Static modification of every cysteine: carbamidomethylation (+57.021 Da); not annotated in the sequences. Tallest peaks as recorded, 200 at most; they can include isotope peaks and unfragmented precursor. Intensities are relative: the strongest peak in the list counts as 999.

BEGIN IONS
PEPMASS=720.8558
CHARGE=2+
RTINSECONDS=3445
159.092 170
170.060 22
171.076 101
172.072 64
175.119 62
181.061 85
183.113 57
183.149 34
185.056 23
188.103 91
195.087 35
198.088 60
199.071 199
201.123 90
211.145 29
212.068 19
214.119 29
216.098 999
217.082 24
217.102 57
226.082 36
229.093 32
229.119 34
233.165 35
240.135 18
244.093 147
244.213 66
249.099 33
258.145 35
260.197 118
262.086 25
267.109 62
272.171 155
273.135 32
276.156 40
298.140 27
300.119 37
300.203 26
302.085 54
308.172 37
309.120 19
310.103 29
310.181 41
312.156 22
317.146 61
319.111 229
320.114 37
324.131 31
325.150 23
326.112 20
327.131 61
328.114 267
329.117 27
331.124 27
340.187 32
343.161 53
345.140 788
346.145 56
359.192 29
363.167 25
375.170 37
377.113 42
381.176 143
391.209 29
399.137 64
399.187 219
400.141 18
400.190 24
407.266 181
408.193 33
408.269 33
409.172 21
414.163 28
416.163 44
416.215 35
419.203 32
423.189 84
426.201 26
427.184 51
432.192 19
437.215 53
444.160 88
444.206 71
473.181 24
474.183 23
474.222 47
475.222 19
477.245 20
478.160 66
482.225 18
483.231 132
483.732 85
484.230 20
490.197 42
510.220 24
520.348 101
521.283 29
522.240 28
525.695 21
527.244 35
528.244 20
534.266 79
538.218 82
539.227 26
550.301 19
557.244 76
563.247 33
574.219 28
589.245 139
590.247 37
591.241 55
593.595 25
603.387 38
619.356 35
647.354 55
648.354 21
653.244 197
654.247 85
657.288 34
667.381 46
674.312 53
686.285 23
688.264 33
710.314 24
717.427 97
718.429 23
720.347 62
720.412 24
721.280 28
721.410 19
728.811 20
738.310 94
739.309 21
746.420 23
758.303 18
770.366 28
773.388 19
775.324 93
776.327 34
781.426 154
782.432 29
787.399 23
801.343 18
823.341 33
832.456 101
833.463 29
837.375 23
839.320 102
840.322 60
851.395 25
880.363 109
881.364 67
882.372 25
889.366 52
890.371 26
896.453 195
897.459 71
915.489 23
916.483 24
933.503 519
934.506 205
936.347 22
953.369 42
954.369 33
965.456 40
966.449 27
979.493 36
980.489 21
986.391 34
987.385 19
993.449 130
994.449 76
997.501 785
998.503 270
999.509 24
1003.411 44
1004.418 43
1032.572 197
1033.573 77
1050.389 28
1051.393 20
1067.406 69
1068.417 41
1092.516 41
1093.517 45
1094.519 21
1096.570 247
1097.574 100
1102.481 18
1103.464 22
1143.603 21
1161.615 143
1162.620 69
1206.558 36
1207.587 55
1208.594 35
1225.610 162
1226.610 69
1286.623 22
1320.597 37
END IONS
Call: TNEVTDNM[Oxidation]LFIK
Estimated probability: 99%
Not ruled out: nothing close
Modifications: oxidation on M8 | Calculated monoisotopic mass: 1439.6966 Da | Mass error: +0.3 ppm | Backbone bonds with an ion: 9 of 11 | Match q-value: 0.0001 | Source protein: Enhancer binding protein-1 (EHI_121780, C4M5C4) | Residues: 107-118 | Species: Entamoeba histolytica | Observed mass: 1439.697 Da | Order taken from the database: T1-N2, I11-K12
Labelled peaks: 183.113: int. VT-18, 188.103: a2, 198.088: b2-18, 199.071: b2-17, 201.123: int. VT, 216.098: b2, 217.082: int. TD, 217.102: b2 13C, 226.082: int. NE-18, 229.119: int. EV, 244.093: int. NE, 260.197: y2, 262.086: int. NM[Oxidation], 317.146: a3, 325.150: int. NEV-18, 327.131: b3-18, 328.114: b3-17, 329.117: b3-17 13C, 331.124: int. TDN, 343.161: int. NEV, 345.140: b3, 346.145: b3 13C, 375.170: int. NM[Oxidation]L, 377.113: int. DNM[Oxidation], 407.266: y3, 408.193: int. M[Oxidation]LF, 408.269: y3 13C, 416.215: a4, 426.201: b4-18, 427.184: b4-17, 444.206: b4, 478.160: int. TDNM[Oxidation], 490.197: int. DNM[Oxidation]L, 520.348: y4, 522.240: int. NM[Oxidation]LF, 527.244: b5-18, 528.244: b5-18 13C, 603.387: y5-64, 667.381: y5, 717.427: y6-64, 718.429: y6-64 13C, 781.426: y6, 782.432: y6 13C, 832.456: y7-64, 833.463: y7-64 13C, 896.453: y7, 897.459: y7 13C, 933.503: y8-64, 934.506: y8-64 13C, 979.493: y8-18, 980.489: y8-18 13C, 997.501: y8, 998.503: y8 13C, 999.509: y8 13C2, 1032.572: y9-64, 1033.573: y9-64 13C, 1096.570: y9, 1097.574: y9 13C, 1161.615: y10-64, 1162.620: y10-64 13C, 1225.610: y10, 1226.610: y10 13C

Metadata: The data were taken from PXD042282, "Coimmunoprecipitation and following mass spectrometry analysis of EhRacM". Derived from Entamoeba histolytica HM-1:IMSS. Recorded for this sample: strain: HM-1:IMSS; material: trophozoites; genotype: empty vector (pEhEx-HA mock); treatment: DSP crosslinking; medium: BIS medium; extract: anti-HA co-immunoprecipitation eluate. The enzyme used for digestion was trypsin. Recorded on Orbitrap Fusion Lumos.